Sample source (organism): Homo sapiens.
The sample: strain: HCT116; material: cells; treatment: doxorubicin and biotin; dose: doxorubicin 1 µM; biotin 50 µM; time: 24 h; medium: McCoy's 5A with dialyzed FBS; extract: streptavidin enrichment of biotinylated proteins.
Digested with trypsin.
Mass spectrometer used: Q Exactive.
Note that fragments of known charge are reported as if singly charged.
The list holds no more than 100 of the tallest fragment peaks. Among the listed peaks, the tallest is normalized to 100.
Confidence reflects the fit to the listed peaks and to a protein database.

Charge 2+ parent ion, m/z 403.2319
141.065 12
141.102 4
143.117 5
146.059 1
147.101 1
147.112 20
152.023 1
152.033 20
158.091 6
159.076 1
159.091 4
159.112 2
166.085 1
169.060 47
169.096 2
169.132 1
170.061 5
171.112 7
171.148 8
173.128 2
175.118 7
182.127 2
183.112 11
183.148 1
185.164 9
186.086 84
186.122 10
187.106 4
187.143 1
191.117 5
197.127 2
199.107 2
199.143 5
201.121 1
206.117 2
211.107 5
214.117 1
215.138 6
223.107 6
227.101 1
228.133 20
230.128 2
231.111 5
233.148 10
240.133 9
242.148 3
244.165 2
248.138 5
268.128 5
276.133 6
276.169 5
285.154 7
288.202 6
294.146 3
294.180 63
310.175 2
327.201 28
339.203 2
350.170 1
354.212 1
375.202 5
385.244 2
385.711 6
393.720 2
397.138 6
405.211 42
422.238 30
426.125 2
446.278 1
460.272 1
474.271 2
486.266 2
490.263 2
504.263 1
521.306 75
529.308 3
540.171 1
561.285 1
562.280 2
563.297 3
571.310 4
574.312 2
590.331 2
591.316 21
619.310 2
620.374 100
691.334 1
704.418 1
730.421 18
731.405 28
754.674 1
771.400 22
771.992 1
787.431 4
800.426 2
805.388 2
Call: GQVVQFK
ID confidence: very strong, 98%
Mods: none | Calculated mass: 804.4494 Da | From protein: Lipoamide acyltransferase component of branched-chain alpha-keto acid dehydrogenase complex, mitochondrial (DBT, P11182) | Species: Homo sapiens
Peak assignments: 147.112 y1, 294.180 y2, 422.238 y3, 521.306 y4, 620.374 y5, 186.086 b2, 285.154 b3, 276.169 y2-H2O, 405.211 y3-NH3, 731.405 y6-NH3, 169.060 b2-NH3, 268.128 b3-NH3, 158.091 a2, 171.148 int. VV-CO, 199.143 int. VV, 228.133 int. QV, 248.138 int. QF-CO, 276.133 int. QF, 327.201 int. QVV, 375.202 int. VQF, 474.271 int. VVQF